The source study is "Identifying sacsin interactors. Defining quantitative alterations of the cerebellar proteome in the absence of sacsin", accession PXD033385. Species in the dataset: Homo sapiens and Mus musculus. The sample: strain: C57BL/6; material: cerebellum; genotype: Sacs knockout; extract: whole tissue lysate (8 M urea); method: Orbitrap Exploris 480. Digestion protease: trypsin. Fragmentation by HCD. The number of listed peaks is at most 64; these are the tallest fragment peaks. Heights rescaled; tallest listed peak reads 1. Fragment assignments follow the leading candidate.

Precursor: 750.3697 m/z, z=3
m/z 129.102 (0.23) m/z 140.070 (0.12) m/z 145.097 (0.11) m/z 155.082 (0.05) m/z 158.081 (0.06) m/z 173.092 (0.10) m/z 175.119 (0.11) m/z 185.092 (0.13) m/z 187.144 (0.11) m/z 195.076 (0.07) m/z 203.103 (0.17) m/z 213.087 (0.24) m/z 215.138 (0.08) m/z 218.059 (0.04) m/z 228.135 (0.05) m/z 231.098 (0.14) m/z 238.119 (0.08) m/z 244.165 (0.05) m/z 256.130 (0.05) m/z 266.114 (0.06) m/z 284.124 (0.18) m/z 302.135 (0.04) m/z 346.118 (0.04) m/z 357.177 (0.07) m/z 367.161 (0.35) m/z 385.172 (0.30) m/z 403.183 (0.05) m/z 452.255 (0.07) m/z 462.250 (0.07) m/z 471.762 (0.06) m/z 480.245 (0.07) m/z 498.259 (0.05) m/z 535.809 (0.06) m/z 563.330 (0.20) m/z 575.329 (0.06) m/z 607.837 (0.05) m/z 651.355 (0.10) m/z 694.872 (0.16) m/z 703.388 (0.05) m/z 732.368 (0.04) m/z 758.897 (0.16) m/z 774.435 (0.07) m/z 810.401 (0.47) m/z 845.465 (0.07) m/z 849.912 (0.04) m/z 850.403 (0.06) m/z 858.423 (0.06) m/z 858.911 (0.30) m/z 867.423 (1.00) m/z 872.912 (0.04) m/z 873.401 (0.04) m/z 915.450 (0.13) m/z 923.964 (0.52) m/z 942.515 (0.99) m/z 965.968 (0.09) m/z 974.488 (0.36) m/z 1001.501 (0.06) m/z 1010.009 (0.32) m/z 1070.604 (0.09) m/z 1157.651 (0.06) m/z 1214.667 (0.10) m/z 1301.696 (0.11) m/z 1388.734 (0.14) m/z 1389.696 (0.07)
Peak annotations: 175.119 (y1) | 462.250 (y3) | 575.329 (y4) | 703.388 (y5) | 845.465 (y7) | 942.515 (y8) | 471.762 (y8++) | 1070.604 (y9) | 535.809 (y9++) | 1157.651 (y10) | 1214.667 (y11) | 607.837 (y11++) | 1301.696 (y12) | 651.355 (y12++) | 1388.734 (y13) | 694.872 (y13++) | 758.897 (y14++) | 810.401 (y15++) | 867.423 (y16++) | 923.964 (y17++) | 974.488 (y18++) | 1010.009 (y19++) | 231.098 (b2) | 302.135 (b3) | 403.183 (b4) | 858.423 (y16-H2O++) | 858.911 (y16-NH3++) | 915.450 (y17-NH3++) | 965.968 (y18-NH3++) | 1001.501 (y19-NH3++) | 213.087 (b2-H2O) | 284.124 (b3-H2O) | 385.172 (b4-H2O) | 498.259 (b5-H2O) | 203.103 (a2) | 145.097 (internal-TA-CO) | 155.082 (internal-TA-H2O) | 173.092 (internal-TA) | 187.144 (internal-TL-CO) | 215.138 (internal-TL) | 218.059 (internal-NC) | 228.135 (internal-LN) | 346.118 (internal-NCQ)
Putative peptide: ETATLNCQSSGSKPAAQLTWR
Confidence: 99%
Monoisotopic mass: 2248.0906 Da
Precursor mass error: -1.5 ppm
Explained intensity: 79%
Bonds covered: 17 of 20
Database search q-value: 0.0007
Source protein: Cell adhesion molecule 3 (Cadm3, Q99N28)
Residues: 144-164
Taxon: Mus musculus
Stretches of unproven order: E1-T2, T19-W20